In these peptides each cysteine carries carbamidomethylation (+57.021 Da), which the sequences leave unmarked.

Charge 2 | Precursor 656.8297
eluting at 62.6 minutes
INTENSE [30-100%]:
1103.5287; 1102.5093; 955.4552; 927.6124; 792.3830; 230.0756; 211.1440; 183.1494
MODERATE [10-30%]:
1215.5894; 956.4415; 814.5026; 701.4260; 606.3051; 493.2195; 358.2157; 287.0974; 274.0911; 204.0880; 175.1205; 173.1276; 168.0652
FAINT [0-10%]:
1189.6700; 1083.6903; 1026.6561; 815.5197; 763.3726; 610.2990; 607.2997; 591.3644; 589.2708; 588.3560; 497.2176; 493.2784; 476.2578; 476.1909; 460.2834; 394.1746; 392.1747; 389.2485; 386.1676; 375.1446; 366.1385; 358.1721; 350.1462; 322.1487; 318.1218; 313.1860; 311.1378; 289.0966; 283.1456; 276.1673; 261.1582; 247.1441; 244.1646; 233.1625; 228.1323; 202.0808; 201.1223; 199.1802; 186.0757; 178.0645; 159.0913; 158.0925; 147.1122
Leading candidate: PLFYWLTGCR
P(correct): 0.99
Elemental formula: C63H89N15O14S; Explained intensity: 55%; Cleavages seen: 8 of 9; Taxon: Homo sapiens; Measured neutral mass: 1311.645 Da; Order taken from the database: G8-C9
Fragment matches: {"175.1205": "y(1) +R", "392.1747": "y(3) +GC", "493.2195": "y(4) +T", "606.3051": "y(5) +L", "792.3830": "y(6) +W", "955.4552": "y(7) +Y", "1102.5093": "y(8) +F", "1215.5894": "y(9) +L", "211.1440": "b(2) +PL", "358.2157": "b(3) +F", "158.0925": "y(1)-NH3", "318.1218": "y(2)-NH3", "375.1446": "y(3)-NH3", "476.1909": "y(4)-NH3", "589.2708": "y(5)-NH3", "183.1494": "a(2)", "261.1582": "internal-LF", "283.1456": "internal-FY-CO", "311.1378": "internal-FY", "497.2176": "internal-FYW", "159.0913": "immonium W"}

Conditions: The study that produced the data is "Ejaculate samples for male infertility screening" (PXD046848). Sample origin: Homo sapiens. The study compares the proteome of whole ejaculate with the proteomes of seminal plasma and spermatozoa separated from the same ejaculate. The aim is to judge whether ejaculate can serve as a simple specimen for protein markers of male fertility. Semen came from three healthy normozoospermic fertile donors; each fraction was measured by label-free shotgun proteomics with technical replicate injections. Conditions of this sample: material: spermatozoa; clinical group: healthy normozoospermic fertile. Protein digestion was performed with trypsin. Source instrument: Q Exactive HF.